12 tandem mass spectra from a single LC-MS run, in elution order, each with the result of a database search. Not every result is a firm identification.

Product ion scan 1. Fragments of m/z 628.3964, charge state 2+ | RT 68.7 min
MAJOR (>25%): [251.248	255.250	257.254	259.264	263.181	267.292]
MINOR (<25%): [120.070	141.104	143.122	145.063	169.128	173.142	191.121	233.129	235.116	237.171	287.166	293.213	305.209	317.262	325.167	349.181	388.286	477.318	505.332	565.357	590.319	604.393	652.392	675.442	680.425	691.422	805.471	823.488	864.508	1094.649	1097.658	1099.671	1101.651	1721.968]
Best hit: (+304.21)-SLVSGGK(+304.21) (90%)
Residues whose order the peaks leave open: S1-L2
Peaks accounted for: 652.392: y(4); 505.332: b(2); 691.422: b(4); 604.393: b(3); 565.357: y(3); 805.471: b(6)

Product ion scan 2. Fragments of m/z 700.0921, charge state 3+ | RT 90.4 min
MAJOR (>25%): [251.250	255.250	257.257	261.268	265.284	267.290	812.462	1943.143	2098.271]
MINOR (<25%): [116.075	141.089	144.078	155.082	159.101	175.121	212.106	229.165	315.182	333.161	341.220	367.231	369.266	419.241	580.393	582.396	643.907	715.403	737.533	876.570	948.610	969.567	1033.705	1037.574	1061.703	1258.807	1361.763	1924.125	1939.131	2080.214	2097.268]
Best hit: (+304.21)-K(+304.21)PNLPQPGTLAPTR (90%)
Residues whose order the peaks leave open: P2-N3, P5-Q6, G8-T13
Peaks accounted for: 812.462: y(8); 2098.271: precursor; 1037.574: y(10); 1061.703: b(4); 948.610: b(3); 643.907: b(6)^2; 1033.705: a(4); 1924.125: b(13); 715.403: y(7); 175.121: y(1); 369.266: b(1)^2; 1361.763: y(13)

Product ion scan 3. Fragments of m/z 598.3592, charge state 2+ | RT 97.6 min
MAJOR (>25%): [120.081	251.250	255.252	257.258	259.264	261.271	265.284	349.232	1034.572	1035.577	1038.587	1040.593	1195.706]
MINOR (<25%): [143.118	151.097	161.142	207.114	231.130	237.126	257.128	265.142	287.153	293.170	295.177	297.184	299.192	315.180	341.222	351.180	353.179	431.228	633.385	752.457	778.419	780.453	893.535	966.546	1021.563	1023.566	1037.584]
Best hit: (+304.21)-IGASFLQR (90%)
Residues whose order the peaks leave open: G2-S4, Q7-R8
Peaks accounted for: 120.081: imm. F; 1195.706: precursor; 633.385: b(4); 780.453: b(5); 778.419: y(7); 893.535: b(6)

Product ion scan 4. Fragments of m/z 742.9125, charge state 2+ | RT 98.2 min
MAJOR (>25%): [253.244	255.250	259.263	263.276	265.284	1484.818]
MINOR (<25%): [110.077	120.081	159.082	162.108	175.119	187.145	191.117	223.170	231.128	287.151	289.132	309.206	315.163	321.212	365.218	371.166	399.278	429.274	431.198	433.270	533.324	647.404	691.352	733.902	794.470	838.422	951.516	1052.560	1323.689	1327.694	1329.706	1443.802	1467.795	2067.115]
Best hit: (+304.21)-QTLFASQVMR (90%)
Residues whose order the peaks leave open: A5-M9
Peaks accounted for: 1484.818: precursor; 120.081: imm. F; 175.119: y(1); 794.470: b(4); 1052.560: y(9); 647.404: b(3); 951.516: y(8); 433.270: b(1); 289.132: y(2)-17; 838.422: y(7); 691.352: y(6); 733.902: precursor-18^2

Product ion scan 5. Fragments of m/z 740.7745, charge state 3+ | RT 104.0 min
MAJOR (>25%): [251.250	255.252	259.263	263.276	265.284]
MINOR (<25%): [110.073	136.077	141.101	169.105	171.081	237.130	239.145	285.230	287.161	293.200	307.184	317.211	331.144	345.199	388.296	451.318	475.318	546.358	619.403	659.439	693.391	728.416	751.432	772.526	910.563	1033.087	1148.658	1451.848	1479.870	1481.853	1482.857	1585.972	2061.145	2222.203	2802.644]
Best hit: (+304.21)-AVAILHYPAVTSNGAK(+304.21) (90%)
Residues whose order the peaks leave open: A1-V2, H6-Y7, P8-A15
Peaks accounted for: 110.073: imm. H; 772.526: b(5); 659.439: b(4); 546.358: b(3); 136.077: imm. Y; 475.318: b(2); 451.318: y(1); 1148.658: y(9)

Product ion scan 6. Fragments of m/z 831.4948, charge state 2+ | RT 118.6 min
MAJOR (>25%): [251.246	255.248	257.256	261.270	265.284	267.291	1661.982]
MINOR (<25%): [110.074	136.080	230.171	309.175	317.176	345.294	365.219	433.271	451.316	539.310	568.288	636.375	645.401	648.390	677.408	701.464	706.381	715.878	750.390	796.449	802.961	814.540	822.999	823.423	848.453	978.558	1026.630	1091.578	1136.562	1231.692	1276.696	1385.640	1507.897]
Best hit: (+304.21)-ISMPDLHLK(+304.21) (90%)
Residues whose order the peaks leave open: I1-M3, P4-D5, H7-L8
Peaks accounted for: 110.074: imm. H; 636.375: b(3); 1026.630: y(6); 848.453: b(5); 814.540: y(4); 822.999: precursor-17^2; 701.464: y(3); 451.316: y(1)

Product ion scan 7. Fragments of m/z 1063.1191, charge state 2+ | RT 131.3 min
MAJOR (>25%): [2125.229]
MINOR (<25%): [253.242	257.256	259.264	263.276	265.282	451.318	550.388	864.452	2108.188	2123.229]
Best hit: (+304.21)-SQNVMAAASIANIVK(+304.21) (60%); something unlisted (40%)
Peaks accounted for: 2125.229: precursor; 451.318: y(1); 550.388: y(2); 864.452: b(5)

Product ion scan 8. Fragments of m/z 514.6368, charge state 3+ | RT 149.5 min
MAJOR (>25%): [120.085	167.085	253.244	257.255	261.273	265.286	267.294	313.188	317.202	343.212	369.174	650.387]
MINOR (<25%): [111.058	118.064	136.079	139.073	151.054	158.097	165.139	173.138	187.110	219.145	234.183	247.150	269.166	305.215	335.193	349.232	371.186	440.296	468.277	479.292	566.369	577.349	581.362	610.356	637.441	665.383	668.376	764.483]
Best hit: (+304.21)-YLSLPSVVFGR (90%)
Residues whose order the peaks leave open: S3-S6, V7-R11
Peaks accounted for: 650.387: b(3)-18; 581.362: b(2); 468.277: b(1); 305.215: cleaved tag; 577.349: y(5)

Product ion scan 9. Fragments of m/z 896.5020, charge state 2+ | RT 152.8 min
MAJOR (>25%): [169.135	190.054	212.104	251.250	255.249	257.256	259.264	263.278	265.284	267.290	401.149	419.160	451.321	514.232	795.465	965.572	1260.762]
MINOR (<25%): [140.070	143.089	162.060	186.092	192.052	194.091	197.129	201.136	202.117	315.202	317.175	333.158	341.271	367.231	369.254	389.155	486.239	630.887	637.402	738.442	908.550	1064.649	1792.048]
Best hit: (+42.01)-M(+15.99)QTIPVVGLGTWK(+304.21) (99%)
Residues whose order the peaks leave open: Q2-T3, P5-V6
Peaks accounted for: 1260.762: y(9); 401.149: b(3)-18; 190.054: b(1); 965.572: y(6); 795.465: y(4); 514.232: b(4)-18; 419.160: b(3); 451.321: y(1); 1064.649: y(7); 162.060: a(1); 637.402: y(2); 908.550: y(5); 630.887: y(9)^2; 738.442: y(3)

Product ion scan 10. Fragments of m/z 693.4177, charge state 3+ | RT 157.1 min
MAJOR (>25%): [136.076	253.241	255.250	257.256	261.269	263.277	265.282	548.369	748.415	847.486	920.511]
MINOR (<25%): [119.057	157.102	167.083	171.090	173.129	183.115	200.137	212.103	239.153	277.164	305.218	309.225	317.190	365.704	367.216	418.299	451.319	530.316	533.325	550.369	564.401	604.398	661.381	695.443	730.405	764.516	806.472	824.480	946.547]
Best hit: (+304.21)-LDQSVVIPNLFPK(+304.21) (99%)
Residues whose order the peaks leave open: I7-L10
Peaks accounted for: 548.369: y(2); 748.415: b(4); 847.486: b(5); 946.547: b(6); 730.405: b(4)-18; 451.319: y(1); 661.381: b(3); 533.325: b(2); 695.443: y(3); 418.299: b(1)

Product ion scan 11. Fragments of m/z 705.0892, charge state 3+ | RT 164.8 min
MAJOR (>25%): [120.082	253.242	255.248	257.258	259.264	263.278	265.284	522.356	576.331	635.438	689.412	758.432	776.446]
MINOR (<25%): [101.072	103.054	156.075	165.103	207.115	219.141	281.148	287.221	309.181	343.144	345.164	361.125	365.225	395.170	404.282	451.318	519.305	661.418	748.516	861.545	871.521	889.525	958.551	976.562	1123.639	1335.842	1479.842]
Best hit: (+304.21)-VDGISISFQNLLAK(+304.21) (99%)
Residues whose order the peaks leave open: Q9-N10
Peaks accounted for: 120.082: imm. F; 776.446: b(5); 689.412: b(4); 522.356: y(2); 576.331: b(3); 635.438: y(3); 758.432: b(5)-18; 976.562: b(7); 451.318: y(1); 889.525: b(6); 519.305: b(2); 958.551: b(7)-18; 661.418: a(4); 748.516: y(4); 871.521: b(6)-18; 404.282: b(1); 101.072: imm. Q; 1123.639: b(8)

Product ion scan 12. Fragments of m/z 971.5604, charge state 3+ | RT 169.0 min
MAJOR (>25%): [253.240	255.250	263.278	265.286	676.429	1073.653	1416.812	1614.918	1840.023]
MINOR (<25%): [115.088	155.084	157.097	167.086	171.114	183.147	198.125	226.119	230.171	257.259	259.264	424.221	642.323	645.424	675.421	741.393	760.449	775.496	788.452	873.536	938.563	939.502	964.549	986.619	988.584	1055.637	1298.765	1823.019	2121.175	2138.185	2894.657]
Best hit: (+304.21)-NLLDLLSPQPTPGPLNYVPQK(+304.21) (99%)
Residues whose order the peaks leave open: N1-L3, P8-Q9, P10-T11, P12-N16, P19-K21
Peaks accounted for: 1416.812: y(10); 676.429: y(3); 1614.918: y(12); 1073.653: b(7); 1840.023: y(14); 986.619: b(6); 775.496: y(4); 2138.185: b(17); 873.536: b(5); 226.119: internal PQ; 760.449: b(4); 1298.765: b(9); 198.125: internal PQ-28; 1823.019: y(14)-17; 938.563: y(5); 2121.175: b(17)-17; 642.323: internal PGPLNY; 1055.637: b(7)-18; 645.424: b(3); 424.221: internal PQPT

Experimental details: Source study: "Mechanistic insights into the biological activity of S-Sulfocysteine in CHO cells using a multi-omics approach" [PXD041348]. The biological source of the sample is Cricetulus griseus. The enzyme used for digestion was trypsin. Recorded on timsTOF Pro.